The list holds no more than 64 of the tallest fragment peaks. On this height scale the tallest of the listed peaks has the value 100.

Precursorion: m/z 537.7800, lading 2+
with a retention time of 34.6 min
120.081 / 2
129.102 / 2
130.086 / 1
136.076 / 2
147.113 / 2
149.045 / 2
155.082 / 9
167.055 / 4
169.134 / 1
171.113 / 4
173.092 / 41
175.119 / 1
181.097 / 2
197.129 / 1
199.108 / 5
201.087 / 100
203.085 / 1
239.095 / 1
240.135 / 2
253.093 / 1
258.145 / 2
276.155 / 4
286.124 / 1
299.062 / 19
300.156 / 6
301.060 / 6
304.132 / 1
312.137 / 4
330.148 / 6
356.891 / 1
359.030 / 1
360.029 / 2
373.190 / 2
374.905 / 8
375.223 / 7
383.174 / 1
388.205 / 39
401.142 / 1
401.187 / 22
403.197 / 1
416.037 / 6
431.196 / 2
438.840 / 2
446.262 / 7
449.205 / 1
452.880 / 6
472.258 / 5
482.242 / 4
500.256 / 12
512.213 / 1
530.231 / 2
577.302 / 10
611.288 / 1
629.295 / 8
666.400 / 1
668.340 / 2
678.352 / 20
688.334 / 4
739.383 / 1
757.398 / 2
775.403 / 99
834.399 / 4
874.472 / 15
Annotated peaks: y1+ +K at 147.113, y2+ +E at 276.155, y3+ +V at 375.223, y4+ +A at 446.262, y5+ +M at 577.302, y6+ +T at 678.352, y7+ +P at 775.403, y7++ at 388.205, y8+ +V at 874.472, b2+ +AE at 201.087, b3+ +V at 300.156, b6+ +PTM at 629.295, y1-H2O+ at 129.102, y1-NH3+ at 130.086, y2-H2O+ at 258.145, y7-H2O+ at 757.398, b6-H2O+ at 611.288, a2+ at 173.092, internal VP-CO at 169.134, internal AV at 171.113, internal PT-H2O at 181.097, internal VP at 197.129, internal PT at 199.108, internal MA at 203.085, internal TMA-H2O at 286.124, internal TMA at 304.132, internal PTM-H2O at 312.137, internal PTM at 330.148, internal PTMA at 401.187, internal MAVE at 431.196, internal PTMAV at 500.256
Call: AEVPTMAVEK [almost certain]
Modified residues: none
Protein's organism: Homo sapiens
Stretches of unproven order: A1-E2

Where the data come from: Species of origin: Homo sapiens. The data were collected using HCD fragmentation.